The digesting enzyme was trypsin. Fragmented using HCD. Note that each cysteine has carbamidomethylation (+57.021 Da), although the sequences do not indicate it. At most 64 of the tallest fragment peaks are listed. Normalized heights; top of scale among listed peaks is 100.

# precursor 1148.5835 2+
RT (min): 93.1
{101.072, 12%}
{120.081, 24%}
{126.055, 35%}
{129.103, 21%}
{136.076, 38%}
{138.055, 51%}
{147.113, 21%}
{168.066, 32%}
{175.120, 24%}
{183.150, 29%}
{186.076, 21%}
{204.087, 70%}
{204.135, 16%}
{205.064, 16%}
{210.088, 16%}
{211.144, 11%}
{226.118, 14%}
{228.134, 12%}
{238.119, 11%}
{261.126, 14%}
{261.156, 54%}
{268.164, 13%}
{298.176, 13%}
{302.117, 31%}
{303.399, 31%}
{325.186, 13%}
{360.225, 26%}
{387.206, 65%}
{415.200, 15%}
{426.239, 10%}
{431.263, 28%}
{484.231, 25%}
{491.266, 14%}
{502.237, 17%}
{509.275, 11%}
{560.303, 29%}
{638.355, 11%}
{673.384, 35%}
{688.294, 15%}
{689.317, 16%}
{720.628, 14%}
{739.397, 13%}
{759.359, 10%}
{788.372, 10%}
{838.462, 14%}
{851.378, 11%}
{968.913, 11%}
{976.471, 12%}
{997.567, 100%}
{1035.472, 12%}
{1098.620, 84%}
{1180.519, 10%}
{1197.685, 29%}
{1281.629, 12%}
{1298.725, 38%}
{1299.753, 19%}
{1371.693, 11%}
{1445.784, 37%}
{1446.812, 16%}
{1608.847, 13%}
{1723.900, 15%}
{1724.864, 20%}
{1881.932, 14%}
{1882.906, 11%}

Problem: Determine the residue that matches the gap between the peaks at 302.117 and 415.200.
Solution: They sit 113.083 apart, and that matches leucine or isoleucine (L/I) (residue mass 113.084).

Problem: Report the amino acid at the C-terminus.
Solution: Lysine [K].

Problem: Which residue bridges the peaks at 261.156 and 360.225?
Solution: A residue mass of 99.068, that of valine (V), matches the observed gap of 99.069.

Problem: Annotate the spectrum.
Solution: y1+ = 147.11; y2+ = 204.14; y3+ = 261.16; y4+ = 360.23; y5+ = 431.26; y6+ = 560.30; y7+ = 673.38; y10+ = 997.57; y11+ = 1098.62; y12+ = 1197.69; y13+ = 1298.73; y14+ = 1445.78; y15+ = 1608.85; y16+ = 1723.90; y18+ = 1881.93; b2+ = 205.06; b3+ = 302.12; b4+ = 415.20; b5+ = 502.24; b7+ = 688.29; y1-H2O+ = 129.10; b3-CH4SO+ = 238.12; b5-H2O+ = 484.23; b6-CH4SO+ = 509.28; b10-CH4SO+ = 1035.47; b11-H2O+ = 1180.52; a4+ = 387.21; int PL-CO = 183.15; int PL = 211.14; int PQ = 226.12; int QV = 228.13; int GPL = 268.16; int PLS = 298.18; int PQV = 325.19; int PQVLEA = 638.36; Q immonium = 101.07; F immonium = 120.08; Y immonium = 136.08

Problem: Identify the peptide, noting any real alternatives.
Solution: M[Oxidation]GPLSADYFTVTPQVLEAVGGK
Estimated confidence: 0.99
Competing matches: none

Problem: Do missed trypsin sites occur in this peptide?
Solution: No, none.